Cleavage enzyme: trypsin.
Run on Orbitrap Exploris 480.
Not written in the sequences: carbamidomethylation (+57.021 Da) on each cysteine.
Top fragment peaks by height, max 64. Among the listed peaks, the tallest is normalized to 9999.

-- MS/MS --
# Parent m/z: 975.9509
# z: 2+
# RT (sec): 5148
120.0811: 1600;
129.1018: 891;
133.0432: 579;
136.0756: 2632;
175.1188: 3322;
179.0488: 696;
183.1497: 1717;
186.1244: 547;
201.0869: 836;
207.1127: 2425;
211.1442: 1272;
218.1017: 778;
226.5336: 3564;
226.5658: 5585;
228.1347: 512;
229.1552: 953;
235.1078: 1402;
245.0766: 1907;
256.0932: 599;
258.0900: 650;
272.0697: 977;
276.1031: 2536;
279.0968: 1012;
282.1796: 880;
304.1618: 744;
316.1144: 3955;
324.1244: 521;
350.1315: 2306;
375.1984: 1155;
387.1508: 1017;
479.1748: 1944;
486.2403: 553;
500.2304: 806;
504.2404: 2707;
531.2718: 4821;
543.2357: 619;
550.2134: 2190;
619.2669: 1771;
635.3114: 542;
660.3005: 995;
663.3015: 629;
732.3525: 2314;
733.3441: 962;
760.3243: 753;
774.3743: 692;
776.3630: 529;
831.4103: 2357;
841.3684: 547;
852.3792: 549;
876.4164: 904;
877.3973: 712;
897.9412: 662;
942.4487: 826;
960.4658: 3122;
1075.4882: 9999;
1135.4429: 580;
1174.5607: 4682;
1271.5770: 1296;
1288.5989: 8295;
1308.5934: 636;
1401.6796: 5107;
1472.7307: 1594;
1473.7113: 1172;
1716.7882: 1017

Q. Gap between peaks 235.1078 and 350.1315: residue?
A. Here the gap is 115.0237, a match for aspartate (D) with its residue mass of 115.0269.

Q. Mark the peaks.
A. 1075.4882 is y9; 1288.5989 is y11; 1401.6796 is y12; 1174.5607 is y10; 316.1144 is internal DEA; 175.1188 is y1; 960.4658 is y8; 504.2404 is y4; 136.0756 is imm. Y; 207.1127 is a2; 831.4103 is y7; 732.3525 is y6; 350.1315 is b3; 550.2134 is b5; 479.1748 is b4; 245.0766 is internal DE; 619.2669 is y5; 1472.7307 is y13; 235.1078 is b2; 1271.5770 is y11-NH3; 375.1984 is y3; 1716.7882 is y15; 279.0968 is internal YD; 876.4164 is b8; 201.0869 is internal EA; 942.4487 is y8-H2O; 760.3243 is b7-NH3; 304.1618 is y2; 663.3015 is b6; 228.1347 is internal LN

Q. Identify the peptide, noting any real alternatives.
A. AYDEALNVDEVLDEAER [0.99]

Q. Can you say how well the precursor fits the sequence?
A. Computed m/z 975.9500, giving +0.9 ppm error.

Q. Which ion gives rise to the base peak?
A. m/z 1075.4882 represents y9, namely the last 9 residues (DEVLDEAER), charge 1+.

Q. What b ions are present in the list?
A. b2, b3, b4, b5, b6 and b8.

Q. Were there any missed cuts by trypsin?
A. None were missed.